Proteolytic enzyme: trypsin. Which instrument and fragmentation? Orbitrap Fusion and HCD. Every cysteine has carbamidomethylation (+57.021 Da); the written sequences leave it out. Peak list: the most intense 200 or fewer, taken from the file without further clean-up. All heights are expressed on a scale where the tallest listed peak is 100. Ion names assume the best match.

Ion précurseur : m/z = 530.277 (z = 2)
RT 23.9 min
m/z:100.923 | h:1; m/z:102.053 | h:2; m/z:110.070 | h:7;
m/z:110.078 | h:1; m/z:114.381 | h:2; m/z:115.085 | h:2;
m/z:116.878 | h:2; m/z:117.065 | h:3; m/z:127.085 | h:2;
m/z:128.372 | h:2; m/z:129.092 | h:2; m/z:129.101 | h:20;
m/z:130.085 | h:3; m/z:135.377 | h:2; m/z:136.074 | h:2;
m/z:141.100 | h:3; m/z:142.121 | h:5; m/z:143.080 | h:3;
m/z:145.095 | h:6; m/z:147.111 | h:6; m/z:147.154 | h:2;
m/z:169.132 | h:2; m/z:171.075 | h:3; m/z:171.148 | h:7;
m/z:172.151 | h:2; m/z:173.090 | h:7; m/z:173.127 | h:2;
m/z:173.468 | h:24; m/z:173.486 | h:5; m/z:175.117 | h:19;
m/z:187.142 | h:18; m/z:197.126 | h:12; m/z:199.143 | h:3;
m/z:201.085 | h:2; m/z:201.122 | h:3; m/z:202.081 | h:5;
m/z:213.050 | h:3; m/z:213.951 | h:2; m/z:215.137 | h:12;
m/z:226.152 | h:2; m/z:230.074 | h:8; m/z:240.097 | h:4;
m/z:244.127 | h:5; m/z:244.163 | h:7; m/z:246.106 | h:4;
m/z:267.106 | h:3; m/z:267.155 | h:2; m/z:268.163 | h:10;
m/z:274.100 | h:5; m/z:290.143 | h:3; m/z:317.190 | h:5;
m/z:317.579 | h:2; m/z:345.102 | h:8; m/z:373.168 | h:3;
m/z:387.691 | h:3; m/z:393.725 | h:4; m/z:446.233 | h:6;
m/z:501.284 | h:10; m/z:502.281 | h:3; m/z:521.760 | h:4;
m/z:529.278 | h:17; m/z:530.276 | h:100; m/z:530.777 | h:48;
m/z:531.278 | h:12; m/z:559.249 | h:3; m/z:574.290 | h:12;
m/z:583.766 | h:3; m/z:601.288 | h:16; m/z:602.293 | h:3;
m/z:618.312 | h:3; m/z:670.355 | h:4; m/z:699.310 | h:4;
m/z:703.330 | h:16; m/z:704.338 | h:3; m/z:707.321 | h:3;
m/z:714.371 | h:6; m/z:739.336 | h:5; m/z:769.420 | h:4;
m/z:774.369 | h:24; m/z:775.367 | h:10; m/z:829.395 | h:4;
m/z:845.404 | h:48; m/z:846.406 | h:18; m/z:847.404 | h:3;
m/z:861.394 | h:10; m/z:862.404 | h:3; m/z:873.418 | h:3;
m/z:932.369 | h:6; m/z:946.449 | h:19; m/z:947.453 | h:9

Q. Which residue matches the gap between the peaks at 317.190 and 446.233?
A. The peaks are 129.043 apart, matching glutamate (E) with residue mass 129.043.

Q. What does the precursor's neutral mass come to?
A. 1058.539 Da, which is the difference m/z − 1.00728 multiplied by 2.

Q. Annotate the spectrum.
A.
- E immonium, 102.053
- int(AA-CO), 115.085
- int(AA), 143.080
- int(TA-CO), 145.095
- int(TA), 173.090
- y1, 175.117
- a2, 187.142
- b2-H2O, 197.126
- int(AE), 201.085
- b2, 215.137
- int(TAA), 244.127
- b3-H2O, 268.163
- y3, 317.190
- int(TAAE), 373.168
- y7++, 387.691
- y4, 446.233
- precursor-NH3++, 521.760
- y5, 574.290
- y6, 703.330
- y6 isotope, 704.338
- y7, 774.369
- y7 isotope, 775.367
- y8, 845.404
- y8 isotope, 846.406
- y8 2nd isotope, 847.404
- y9, 946.449
- y9 isotope, 947.453

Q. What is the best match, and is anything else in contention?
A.
1. ITAAEQEAAR - very high

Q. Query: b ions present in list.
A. b2.

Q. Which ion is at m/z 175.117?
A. m/z 175.117 corresponds to y1, i.e. the last residue (R), charge 1+.